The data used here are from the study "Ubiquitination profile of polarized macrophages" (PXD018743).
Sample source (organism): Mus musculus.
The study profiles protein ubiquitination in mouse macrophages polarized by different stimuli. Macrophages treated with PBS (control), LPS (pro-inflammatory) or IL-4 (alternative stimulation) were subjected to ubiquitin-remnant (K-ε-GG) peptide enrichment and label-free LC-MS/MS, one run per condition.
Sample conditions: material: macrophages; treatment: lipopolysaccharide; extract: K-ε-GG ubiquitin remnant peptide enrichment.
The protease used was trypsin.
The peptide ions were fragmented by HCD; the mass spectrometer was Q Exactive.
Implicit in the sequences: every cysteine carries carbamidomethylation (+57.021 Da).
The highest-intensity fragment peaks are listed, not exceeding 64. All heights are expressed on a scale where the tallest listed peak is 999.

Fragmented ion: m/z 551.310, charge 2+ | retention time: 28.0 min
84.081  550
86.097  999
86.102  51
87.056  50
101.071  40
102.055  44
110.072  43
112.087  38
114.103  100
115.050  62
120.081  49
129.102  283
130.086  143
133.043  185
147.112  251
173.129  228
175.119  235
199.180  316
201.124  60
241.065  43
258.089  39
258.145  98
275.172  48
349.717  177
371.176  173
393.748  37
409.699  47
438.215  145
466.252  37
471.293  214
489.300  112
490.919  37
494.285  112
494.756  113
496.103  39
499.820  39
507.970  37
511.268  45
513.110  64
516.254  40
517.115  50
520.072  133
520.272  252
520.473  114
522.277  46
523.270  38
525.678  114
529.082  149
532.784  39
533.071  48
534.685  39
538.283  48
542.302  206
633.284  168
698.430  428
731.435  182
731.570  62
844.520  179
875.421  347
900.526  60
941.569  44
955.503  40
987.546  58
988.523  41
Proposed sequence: CPLK(+114.04)TLQK (prob. 99%)
Modifications: a diglycine remnant of ubiquitin on K4
Chemical formula: C47H84N14O14S
Calculated monoisotopic mass: 1100.6012 Da
Share of listed intensity explained: 46%
Taxon: Mus musculus
Measured neutral mass: 1100.605 Da
Peak labels:
* 84.081 = imm(K-NH3)
* 86.097 = imm(L/I)
* 101.071 = imm(Q)
* 129.102 = y1-H2O
* 130.086 = y1-NH3
* 133.043 = a1
* 147.112 = y1
* 258.089 = b2
* 258.145 = y2-NH3
* 275.172 = y2
* 371.176 = b3
* 471.293 = y7++
* 489.300 = y4
* 542.302 = parent-H2O++
* 731.435 = y5
* 844.520 = y6
* 941.569 = y7
* 955.503 = b7